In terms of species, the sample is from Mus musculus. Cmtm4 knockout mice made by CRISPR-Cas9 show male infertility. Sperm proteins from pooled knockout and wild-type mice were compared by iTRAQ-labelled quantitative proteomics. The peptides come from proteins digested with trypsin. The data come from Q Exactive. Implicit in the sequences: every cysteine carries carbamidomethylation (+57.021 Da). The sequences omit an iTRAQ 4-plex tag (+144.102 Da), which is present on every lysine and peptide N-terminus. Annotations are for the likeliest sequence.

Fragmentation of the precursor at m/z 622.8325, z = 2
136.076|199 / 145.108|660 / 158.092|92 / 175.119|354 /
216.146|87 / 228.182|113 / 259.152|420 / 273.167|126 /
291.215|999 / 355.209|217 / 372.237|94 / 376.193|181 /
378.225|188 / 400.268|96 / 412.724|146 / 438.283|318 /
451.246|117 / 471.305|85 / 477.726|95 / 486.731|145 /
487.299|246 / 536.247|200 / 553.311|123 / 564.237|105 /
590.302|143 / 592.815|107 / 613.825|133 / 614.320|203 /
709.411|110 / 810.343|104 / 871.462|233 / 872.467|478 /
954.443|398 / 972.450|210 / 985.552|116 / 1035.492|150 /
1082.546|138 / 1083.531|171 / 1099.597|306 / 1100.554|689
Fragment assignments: whole tag 145.108 | y1 291.215 | y4(2+) 355.209 | y5(2+) 412.724 | b6(2+) 477.726 | b3 536.247 | y3 553.311 | prec-H2O(2+) 613.825 | prec-NH3(2+) 614.320 | y4 709.411 | b6 954.443
Possible peptides:
- FEDRFDK [90%]
Share of listed intensity explained: 36%
Cleavages seen: 4 of 6
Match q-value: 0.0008
Protein match: Transmembrane 9 superfamily member 3 (Tm9sf3, Q9ET30)
Location: 202-208
Species: Mus musculus